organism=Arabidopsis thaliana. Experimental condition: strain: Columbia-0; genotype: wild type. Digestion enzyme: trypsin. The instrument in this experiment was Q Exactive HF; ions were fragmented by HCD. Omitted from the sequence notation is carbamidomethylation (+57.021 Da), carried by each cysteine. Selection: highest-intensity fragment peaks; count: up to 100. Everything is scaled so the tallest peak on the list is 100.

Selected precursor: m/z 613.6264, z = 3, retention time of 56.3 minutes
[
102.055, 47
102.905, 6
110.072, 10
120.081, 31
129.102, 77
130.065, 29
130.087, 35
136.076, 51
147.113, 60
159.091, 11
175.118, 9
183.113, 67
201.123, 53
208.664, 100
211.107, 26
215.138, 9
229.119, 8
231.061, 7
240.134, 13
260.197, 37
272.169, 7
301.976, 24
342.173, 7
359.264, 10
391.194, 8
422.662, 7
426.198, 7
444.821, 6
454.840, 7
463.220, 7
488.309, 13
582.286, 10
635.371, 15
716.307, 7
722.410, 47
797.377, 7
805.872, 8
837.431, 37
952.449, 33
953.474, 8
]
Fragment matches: 147.113: y1 | 260.197: y2 | 359.264: y3 | 488.309: y4 | 635.371: y5 | 722.410: y6 | 837.431: y7 | 952.449: y8 | 805.872: y14(2+) | 229.119: b2 | 129.102: y1-18 | 130.087: y1-17 | 797.377: y14-17(2+) | 211.107: b2-18 | 582.286: b5-18 | 102.055: a1 | 201.123: a2 | 231.061: DD internal | 463.220: SFEV internal | 120.081: immonium F
Matches:
1. EVEKNEGTDDSFEVIK (confidence 99%)
Chemical formula: C78H123N19O32
Matched intensity: 59%
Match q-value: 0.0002
Observed mass: 1837.857 Da
Order not fixed by the main ion series: E1-V2, E3-T8